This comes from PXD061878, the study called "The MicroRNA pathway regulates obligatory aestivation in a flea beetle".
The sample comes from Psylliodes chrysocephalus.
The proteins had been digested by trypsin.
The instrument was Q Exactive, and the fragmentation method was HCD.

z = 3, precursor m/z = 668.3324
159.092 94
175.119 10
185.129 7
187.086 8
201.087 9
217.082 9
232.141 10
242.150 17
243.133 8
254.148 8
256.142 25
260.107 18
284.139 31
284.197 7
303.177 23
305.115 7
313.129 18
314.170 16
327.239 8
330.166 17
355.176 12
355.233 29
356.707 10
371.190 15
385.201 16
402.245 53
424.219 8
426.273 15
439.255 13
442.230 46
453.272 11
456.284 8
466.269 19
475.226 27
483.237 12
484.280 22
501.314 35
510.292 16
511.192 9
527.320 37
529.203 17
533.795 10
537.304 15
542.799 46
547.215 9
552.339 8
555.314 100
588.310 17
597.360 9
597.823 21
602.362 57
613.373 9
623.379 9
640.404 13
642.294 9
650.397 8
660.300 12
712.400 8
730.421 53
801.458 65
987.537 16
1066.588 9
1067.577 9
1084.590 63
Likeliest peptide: GSWSEIMQPWAQTVVAGR (prob. 99%)
Share of listed intensity explained: 57%
Cleavages seen: 12 of 17
Protein match: Acetyl-CoA carboxylase (PSYICH_LOCUS350, A0A9P0CJ11)
Protein positions: 2027-2044
Measured neutral mass: 2001.975 Da
Peak assignments:
mz,ion
175.119,y1
232.141,y2
303.177,y3
402.245,y4
501.314,y5
602.362,y6
730.421,y7
801.458,y8
987.537,y9
1084.590,y10
542.799,y10^2
547.215,b5
660.300,b6
356.707,y7-18^2
1066.588,y10-18
533.795,y10-18^2
597.823,y11-18^2
313.129,b3-18
529.203,b5-18
642.294,b6-18
217.082,internal SE
243.133,internal EI
256.142,internal PW-28
260.107,internal MQ
284.139,internal PW
330.166,internal SEI
355.176,internal PWA
483.237,internal QPWA
159.092,imm W